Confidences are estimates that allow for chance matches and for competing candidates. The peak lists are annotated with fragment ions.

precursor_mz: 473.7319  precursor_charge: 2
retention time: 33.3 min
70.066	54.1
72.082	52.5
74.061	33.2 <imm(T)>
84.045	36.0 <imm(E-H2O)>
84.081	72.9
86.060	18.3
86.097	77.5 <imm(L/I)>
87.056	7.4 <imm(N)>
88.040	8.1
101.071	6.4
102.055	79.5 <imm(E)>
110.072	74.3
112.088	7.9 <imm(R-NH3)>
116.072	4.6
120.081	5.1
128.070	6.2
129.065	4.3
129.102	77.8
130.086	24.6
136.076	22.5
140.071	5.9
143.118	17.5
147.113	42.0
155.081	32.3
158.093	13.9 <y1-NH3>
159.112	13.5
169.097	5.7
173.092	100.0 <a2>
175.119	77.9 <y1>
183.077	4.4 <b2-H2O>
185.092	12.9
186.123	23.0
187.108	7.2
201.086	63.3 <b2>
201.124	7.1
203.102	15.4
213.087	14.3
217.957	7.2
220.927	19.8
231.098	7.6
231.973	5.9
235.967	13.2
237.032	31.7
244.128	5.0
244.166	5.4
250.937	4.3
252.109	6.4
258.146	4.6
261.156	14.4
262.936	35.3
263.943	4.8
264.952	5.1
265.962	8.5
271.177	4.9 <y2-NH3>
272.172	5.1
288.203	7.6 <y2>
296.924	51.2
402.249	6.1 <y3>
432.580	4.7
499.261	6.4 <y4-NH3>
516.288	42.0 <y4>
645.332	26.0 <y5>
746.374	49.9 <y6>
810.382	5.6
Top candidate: AETENNLR (confidence 99%)
Elemental formula: C37H63N13O16 | Calculated mass: 945.4516 Da | Intensity explained: 42% | Bonds covered: 6 of 7 | Order not fixed by the main ion series: A1-E2

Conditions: The sample originates from Glycine max. Conditions of this sample: material: leaf; setting: growth chamber, vermiculite; time: 28 days after planting. The protein sample was treated with trypsin for digestion. Acquired on Q Exactive HF.